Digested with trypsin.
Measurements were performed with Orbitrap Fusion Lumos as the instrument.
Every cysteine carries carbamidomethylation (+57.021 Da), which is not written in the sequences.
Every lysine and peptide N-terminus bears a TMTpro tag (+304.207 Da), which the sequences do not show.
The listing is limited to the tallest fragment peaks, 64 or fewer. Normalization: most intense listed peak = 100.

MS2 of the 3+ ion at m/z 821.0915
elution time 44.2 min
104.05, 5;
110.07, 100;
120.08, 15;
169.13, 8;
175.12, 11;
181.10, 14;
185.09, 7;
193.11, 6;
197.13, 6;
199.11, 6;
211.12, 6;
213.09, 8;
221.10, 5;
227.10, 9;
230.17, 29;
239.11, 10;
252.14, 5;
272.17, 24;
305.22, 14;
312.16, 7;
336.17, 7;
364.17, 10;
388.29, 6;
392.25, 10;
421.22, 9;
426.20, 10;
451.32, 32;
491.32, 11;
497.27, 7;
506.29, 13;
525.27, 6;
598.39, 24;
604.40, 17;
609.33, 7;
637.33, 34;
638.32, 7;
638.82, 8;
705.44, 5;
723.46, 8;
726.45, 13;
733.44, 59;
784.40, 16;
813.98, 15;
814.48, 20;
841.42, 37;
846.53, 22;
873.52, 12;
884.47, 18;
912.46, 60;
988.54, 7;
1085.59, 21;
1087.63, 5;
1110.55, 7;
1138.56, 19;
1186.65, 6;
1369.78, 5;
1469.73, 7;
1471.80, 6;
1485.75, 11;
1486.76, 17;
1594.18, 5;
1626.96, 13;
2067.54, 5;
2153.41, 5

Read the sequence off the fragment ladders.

The precursor at m/z 821.0915, charge 3+, has a neutral mass of 2460.253 Da.

y series read C-terminus first; origin at water plus a proton (19.018):
y1 451.32: +432.30 = K(+304.21)
y2 598.39: +147.07 = F
y? 726.45: +128.06 = perhaps Q, or A + G (order unknown)
y? 873.52: +147.07 = F
y? 988.54: +115.02 = D
y? 1085.59: +97.05 = P
y? 1186.65: +101.06 = T
Final y -> MH+: 1274.61 = unidentified residues

b ions: N-terminus first, starting mass one proton (1.007):
b1 392.25: +391.24 = S with the terminal +304.21
b2 506.29: +114.04 = N
b3 637.33: +131.04 = M
b4 784.40: +147.07 = F
b5 841.42: +57.02 = G
b6 912.46: +71.04 = A
b8 1138.56: +226.10 = perhaps E + P (order unknown)

Between the cleavages of b 1138.56 and y 1186.65, by the precursor mass: 137.06 = H

Combined: SNMFGA<gap 226.10>HTPDF<gap 128.06>FK. These steps give only the mass of each gap.

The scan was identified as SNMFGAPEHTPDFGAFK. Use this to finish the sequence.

226.10: PE, 226.095 by calculation
128.06: GA, 128.059 by calculation
Total: 2460.239 Da calculated, 2460.253 Da from the precursor.

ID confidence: near certain
Fragment assignments:
mz,ion
451.32,y_1
598.39,y_2
726.45,y_4
873.52,y_5
988.54,y_6
1085.59,y_7
1186.65,y_8
392.25,b_1
506.29,b_2
637.33,b_3
784.40,b_4
841.42,b_5
912.46,b_6
1138.56,b_8
638.32,b_9++
609.33,a_3
884.47,a_6
181.10,internal TP-H2O
185.09,internal PD-CO
199.11,internal TP
213.09,internal PD
221.10,internal HT-H2O
227.10,internal PE
239.11,internal HT
336.17,internal HTP
104.05,imm(M)
110.07,imm(H)
120.08,imm(F)
305.22,tag ion
638.82,b_9++ isotope